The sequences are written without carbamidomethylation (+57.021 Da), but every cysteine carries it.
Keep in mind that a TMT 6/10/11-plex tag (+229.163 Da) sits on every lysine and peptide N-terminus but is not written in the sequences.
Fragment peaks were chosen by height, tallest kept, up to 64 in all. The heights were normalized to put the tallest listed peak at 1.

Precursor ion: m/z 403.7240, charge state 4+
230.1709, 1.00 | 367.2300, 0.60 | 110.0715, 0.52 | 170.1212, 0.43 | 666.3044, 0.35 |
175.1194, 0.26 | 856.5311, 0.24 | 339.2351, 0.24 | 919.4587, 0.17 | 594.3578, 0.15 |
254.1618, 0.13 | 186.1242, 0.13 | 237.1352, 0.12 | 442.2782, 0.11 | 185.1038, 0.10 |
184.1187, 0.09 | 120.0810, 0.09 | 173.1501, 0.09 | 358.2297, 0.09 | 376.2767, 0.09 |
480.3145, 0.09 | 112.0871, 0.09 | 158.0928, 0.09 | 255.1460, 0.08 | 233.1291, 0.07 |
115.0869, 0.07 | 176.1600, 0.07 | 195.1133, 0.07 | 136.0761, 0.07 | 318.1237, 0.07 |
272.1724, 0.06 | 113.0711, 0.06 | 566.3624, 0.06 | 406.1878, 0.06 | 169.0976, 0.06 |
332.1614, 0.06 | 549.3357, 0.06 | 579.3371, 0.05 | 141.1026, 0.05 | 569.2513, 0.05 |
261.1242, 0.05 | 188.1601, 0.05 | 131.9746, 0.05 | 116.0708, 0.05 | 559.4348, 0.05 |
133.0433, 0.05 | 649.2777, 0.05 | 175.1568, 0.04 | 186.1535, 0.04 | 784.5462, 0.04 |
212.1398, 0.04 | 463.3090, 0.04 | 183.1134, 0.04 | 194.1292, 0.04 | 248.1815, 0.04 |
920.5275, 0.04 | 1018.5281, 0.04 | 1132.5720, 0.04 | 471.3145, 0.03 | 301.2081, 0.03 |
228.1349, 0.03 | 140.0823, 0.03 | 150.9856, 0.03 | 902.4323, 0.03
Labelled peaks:
y1	175.1194
y3	406.1878
y4	569.2513
y5	666.3044
y7	919.4587
y8	1018.5281
y9	1132.5720
b1	367.2300
b1^2	184.1187
b2	480.3145
b3	594.3578
y1-NH3	158.0928
y2-NH3	318.1237
y5-NH3	649.2777
y7-NH3	902.4323
a1	339.2351
a3	566.3624
int. LN	228.1349
int. PY-CO	233.1291
int. PR	254.1618
int. PY	261.1242
int. PYA	332.1614
imm(H)	110.0715
imm(R-NH3)	112.0871
imm(C(cam))	133.0433
imm(Y)	136.0761
intact tag	230.1709
Suggested sequence: HLNVPRPYACR, 99%
Modified residues: only the fixed ones
Explained intensity: 61%
Source protein: Zinc finger protein 644 (ZNF644, Q9H582)
Position in protein: 441-451
Order not shown by the fragments: P5-R6, A9-C10

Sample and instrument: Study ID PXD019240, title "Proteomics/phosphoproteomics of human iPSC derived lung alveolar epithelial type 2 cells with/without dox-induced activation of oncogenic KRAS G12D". Taxon: Homo sapiens. Sample conditions: strain: iPSC line with NKX2-1 GFP and SFTPC tdTomato reporters; material: iPSC-derived alveolar epithelial type 2 cells; genotype: doxycycline-inducible KRAS G12D in AAVS1; extract: whole proteome; tmt mix: doxycycline vs vehicle. The digesting enzyme was trypsin. Analysis was carried out on Q Exactive HF-X. Multiply charged fragments may be listed at their singly charged m/z, since the data were charge-deconvoluted.